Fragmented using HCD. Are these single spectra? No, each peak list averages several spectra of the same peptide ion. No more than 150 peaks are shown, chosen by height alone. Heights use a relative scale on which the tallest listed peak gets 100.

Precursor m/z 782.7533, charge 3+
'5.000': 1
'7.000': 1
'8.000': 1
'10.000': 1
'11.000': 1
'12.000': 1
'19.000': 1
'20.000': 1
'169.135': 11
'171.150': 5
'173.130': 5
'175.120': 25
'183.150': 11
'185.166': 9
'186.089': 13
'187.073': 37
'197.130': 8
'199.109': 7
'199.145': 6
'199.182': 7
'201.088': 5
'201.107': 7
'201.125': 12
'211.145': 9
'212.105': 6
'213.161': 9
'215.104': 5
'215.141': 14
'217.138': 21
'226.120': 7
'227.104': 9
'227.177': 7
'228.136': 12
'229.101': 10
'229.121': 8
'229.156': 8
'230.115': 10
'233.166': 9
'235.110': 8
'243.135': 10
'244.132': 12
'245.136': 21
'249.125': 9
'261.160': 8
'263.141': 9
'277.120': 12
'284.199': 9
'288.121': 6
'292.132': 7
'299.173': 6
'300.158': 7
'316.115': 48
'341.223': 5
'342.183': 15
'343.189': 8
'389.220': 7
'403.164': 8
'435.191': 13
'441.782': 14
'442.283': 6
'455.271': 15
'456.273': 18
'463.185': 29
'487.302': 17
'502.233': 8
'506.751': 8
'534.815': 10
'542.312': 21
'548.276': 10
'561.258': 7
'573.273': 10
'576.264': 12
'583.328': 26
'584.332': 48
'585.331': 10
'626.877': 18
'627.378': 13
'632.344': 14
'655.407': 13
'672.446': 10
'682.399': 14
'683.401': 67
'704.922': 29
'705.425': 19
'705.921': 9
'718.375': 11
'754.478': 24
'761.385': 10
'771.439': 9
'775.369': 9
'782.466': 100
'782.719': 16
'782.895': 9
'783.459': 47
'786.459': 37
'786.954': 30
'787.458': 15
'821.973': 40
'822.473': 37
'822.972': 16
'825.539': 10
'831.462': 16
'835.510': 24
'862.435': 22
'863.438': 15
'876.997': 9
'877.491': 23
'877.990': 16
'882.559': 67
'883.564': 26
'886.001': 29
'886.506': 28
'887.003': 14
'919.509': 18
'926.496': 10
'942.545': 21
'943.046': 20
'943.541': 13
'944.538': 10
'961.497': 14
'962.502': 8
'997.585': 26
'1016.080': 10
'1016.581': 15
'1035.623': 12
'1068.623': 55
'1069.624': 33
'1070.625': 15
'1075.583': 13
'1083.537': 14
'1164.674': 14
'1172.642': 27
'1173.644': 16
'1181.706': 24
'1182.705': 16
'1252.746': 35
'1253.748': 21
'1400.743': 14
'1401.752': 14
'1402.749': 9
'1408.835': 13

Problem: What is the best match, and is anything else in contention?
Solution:
1. N[Deamidated]AEFLQAYGVAIADGPLKGLAAR, probability 99%

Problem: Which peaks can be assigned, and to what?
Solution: 175.12 [y1 +R], 487.30 [y5], 825.54 [y8 +PLK], 882.56 [y9 +G], 441.78 [y9++], 997.59 [y10 +D], 1068.62 [y11 +A], 534.82 [y11++], 1181.71 [y12 +I], 1252.75 [y13 +A], 626.88 [y13++], 1408.84 [y15 +GV], 704.92 [y15++], 786.46 [y16++ +Y], 821.97 [y17++ +A], 886.00 [y18++ +Q], 942.55 [y19++ +L], 1016.08 [y20++ +F], 187.07 [b2 +N[Deamidated]A], 316.12 [b3 +E], 463.19 [b4 +F], 576.26 [b5 +L], 775.37 [b7 +QA], 1164.67 [y12-NH3], 877.00 [y18-H2O++], 877.49 [y18-NH3++], 288.12 [a3], 435.19 [a4], 548.28 [a5], 1173.64 [p++], 183.15 [internal-PL-CO], 201.09 [internal-AE], 211.15 [internal-PL], 228.14 [internal-GVA], 233.17 [internal-FL-CO], 235.11 [internal-AY], 249.13 [internal-EF-CO], 261.16 [internal-FL], 277.12 [internal-EF], 284.20 [internal-VAI], 292.13 [internal-AYG], 300.16 [internal-IAD], 341.22 [internal-GVAI], 389.22 [internal-FLQ], 442.28 [y9++ isotope], 627.38 [y13++ isotope], 705.43 [y15++ isotope], 705.92 [y15++ 2nd isotope], 786.95 [y16++ isotope], 787.46 [y16++ 2nd isotope], 822.47 [y17++ isotope], 822.97 [y17++ 2nd isotope], 877.99 [y18-NH3++ isotope], 883.56 [y9 isotope], 886.51 [y18++ isotope], 887.00 [y18++ 2nd isotope], 943.05 [y19++ isotope], 943.54 [y19++ 2nd isotope], 1016.58 [y20++ isotope], 1069.62 [y11 isotope], 1070.63 [y11 2nd isotope], 1182.71 [y12 isotope], 1253.75 [y13 isotope]

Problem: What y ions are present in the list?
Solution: y1, y5, y8, y9, y10, y11, y12, y13, y15, y16, y17, y18, y19 and y20.